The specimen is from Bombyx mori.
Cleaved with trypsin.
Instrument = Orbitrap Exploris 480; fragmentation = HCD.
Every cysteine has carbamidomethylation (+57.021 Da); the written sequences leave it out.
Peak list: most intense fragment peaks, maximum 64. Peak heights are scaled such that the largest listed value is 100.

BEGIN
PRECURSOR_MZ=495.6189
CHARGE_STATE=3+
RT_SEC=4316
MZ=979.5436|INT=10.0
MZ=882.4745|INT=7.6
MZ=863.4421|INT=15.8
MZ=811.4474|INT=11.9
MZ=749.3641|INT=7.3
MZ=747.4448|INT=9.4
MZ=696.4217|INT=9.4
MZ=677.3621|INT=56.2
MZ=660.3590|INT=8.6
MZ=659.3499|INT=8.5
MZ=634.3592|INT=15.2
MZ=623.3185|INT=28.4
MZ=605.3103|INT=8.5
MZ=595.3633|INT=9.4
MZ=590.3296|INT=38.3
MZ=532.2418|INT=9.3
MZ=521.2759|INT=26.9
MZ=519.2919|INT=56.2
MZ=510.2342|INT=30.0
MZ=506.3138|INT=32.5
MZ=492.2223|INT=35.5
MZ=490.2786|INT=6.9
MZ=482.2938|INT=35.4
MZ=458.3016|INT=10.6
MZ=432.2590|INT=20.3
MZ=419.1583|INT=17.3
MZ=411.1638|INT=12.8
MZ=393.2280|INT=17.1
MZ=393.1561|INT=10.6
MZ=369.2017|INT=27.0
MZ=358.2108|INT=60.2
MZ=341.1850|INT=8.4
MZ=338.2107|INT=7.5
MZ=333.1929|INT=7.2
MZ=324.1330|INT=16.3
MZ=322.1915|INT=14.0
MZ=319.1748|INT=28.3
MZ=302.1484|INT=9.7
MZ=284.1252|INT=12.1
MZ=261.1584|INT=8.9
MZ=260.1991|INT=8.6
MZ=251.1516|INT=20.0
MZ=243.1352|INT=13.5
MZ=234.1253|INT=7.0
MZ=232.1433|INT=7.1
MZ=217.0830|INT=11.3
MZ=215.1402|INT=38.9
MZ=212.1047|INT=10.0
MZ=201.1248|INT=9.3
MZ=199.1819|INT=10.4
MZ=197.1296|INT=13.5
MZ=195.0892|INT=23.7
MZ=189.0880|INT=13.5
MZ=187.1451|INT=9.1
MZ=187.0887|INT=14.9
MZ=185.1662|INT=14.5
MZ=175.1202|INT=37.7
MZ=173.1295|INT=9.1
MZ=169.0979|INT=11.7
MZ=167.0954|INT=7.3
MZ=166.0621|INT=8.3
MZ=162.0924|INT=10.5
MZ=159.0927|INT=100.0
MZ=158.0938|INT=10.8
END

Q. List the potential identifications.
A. LHAALPADTLLGHR (99%)

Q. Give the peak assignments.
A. [(158.0938, "y1-NH3"), (175.1202, "y1"), (251.1516, "b2"), (284.1252, "internal PAD"), (322.1915, "b3"), (369.2017, "y3"), (393.2280, "b4"), (482.2938, "y4"), (490.2786, "y9++"), (506.3138, "b5"), (595.3633, "y5"), (696.4217, "y6"), (811.4474, "y7"), (882.4745, "y8"), (979.5436, "y9")]

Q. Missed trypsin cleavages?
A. The peptide contains none.

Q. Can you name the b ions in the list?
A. b2, b3, b4 and b5.

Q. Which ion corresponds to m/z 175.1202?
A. It is y1 at m/z 175.1202: the last residue (R), charge 1+.

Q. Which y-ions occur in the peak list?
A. y1, y3, y4, y5, y6, y7, y8 and y9.